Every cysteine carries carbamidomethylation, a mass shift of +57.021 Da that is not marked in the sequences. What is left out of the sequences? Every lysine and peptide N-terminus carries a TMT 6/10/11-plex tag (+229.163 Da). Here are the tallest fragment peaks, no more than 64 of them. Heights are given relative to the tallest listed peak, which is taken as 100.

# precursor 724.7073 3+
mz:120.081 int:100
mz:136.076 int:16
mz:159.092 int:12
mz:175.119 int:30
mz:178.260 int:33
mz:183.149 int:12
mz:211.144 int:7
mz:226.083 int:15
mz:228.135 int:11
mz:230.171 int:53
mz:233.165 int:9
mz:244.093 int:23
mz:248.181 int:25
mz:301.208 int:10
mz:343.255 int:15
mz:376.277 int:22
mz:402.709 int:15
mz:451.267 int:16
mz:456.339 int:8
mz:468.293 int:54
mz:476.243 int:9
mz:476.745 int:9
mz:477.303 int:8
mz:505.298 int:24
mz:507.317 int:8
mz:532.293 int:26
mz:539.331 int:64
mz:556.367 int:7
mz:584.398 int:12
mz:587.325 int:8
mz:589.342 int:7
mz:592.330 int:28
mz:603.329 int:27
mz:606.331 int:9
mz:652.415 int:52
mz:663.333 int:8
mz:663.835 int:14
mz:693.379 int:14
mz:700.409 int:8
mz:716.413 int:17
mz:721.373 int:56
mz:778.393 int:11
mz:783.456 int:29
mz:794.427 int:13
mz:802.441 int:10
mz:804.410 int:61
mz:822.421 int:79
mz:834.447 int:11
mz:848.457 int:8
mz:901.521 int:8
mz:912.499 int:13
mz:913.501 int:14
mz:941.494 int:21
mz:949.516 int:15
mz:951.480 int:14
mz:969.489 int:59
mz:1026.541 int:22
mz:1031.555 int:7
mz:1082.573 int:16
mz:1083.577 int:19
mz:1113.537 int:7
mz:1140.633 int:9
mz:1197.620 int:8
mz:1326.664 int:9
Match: AGFSETFLNEMIAPIM[+15.9949]R
Assignment confidence: very strong
Other contenders: n/a
Elemental formula: C94[13C]4H155N22[15N]O28S2 | Monoisotopic mass: 2171.0958 Da | Bonds covered: 11 of 16 | Protein match: Prenylcysteine oxidase 1 (Pcyox1, G3HXK8) | Position in protein: 206-222 | Organism: Cricetulus griseus | Precursor neutral mass: 2171.100 Da
What each peak is:
- immonium F, 120.081
- b6, 822.421
- y5-CH4SO, 539.331
- b6-H2O, 804.410
- b7, 969.489
- b5, 721.373
- y4-CH4SO, 468.293
- cleaved tag, 230.171
- y6-CH4SO, 652.415
- y1, 175.119
- y7-CH4SO, 783.456
- b4, 592.330
- y5, 603.329
- y4, 532.293
- b3, 505.298
- int NE, 244.093
- y9-CH4SO, 1026.541
- a7, 941.494
- b8 13C, 1083.577
- y6, 716.413
- b8, 1082.573
- int NE-H2O, 226.083
- a5, 693.379
- y8-CH4SO 13C, 913.501
- b7-H2O, 951.480
- a6, 794.427
- y8-CH4SO, 912.499
- int PI-CO, 183.149
- int LN, 228.135
- b1, 301.208
- a3, 477.303
- int PI, 211.144

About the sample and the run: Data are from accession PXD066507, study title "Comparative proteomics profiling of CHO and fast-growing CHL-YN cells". Organism: Cricetulus griseus. Conditions of this sample: tmt channels: CHO-K1-IgG cells, CHL-YN-IgG cells, lung tissue (triplicates); fraction: 24. Proteolysis was carried out with trypsin. The measurements used Orbitrap Fusion Lumos as the mass spectrometer and HCD for fragmentation.